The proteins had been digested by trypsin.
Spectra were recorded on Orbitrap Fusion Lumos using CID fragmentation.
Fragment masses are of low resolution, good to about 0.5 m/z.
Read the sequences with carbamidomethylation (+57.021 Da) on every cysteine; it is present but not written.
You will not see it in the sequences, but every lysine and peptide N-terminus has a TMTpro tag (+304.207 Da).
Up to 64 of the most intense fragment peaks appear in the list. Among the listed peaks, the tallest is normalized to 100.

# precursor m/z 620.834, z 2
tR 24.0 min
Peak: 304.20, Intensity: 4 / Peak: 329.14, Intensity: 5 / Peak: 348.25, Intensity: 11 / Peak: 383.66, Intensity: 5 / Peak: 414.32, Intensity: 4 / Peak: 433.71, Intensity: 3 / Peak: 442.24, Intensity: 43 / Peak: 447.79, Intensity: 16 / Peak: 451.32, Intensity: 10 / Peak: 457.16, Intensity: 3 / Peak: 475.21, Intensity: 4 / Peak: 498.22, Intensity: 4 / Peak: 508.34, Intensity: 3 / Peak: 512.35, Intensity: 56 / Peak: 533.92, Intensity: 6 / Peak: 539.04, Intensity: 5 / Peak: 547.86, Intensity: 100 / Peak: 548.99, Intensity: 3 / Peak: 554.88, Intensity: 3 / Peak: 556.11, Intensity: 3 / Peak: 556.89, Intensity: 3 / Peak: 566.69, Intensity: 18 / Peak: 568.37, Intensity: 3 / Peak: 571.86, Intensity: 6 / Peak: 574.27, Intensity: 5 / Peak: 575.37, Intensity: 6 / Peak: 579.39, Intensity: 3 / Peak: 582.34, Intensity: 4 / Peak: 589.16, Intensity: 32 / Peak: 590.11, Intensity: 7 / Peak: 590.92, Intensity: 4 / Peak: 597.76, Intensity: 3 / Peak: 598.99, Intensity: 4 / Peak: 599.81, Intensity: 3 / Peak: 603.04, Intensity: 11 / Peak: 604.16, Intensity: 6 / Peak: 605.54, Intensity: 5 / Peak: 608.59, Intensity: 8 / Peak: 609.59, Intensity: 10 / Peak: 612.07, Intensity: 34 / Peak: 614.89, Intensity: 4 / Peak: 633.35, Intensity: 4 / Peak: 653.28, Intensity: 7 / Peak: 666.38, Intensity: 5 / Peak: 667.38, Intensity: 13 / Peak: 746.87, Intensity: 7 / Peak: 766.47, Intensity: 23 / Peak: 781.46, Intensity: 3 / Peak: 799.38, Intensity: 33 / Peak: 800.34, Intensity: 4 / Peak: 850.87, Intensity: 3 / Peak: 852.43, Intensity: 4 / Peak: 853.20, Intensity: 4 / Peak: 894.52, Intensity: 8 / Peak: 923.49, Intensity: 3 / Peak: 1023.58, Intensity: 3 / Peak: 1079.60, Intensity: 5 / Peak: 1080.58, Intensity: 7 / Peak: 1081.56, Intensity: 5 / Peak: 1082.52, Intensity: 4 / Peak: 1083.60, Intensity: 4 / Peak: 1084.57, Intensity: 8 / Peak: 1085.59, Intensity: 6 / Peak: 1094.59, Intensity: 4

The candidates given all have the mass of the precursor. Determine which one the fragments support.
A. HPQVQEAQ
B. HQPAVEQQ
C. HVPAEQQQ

HPQVQEAQ, labeled A.

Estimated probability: 0.99
Peak assignments: 329.14 y3-H2O | 414.32 a1 | 442.24 b1 | 447.79 b5 2+ | 457.16 y4-H2O | 475.21 y4 | 512.35 b6 2+ | 547.86 b7 2+ | 574.27 y5 | 612.07 p-H2O 2+ | 667.38 b3 | 766.47 b4 | 781.46 y7-H2O | 799.38 y7 | 800.34 y7 isotope | 894.52 b5 | 1023.58 b6 | 1094.59 b7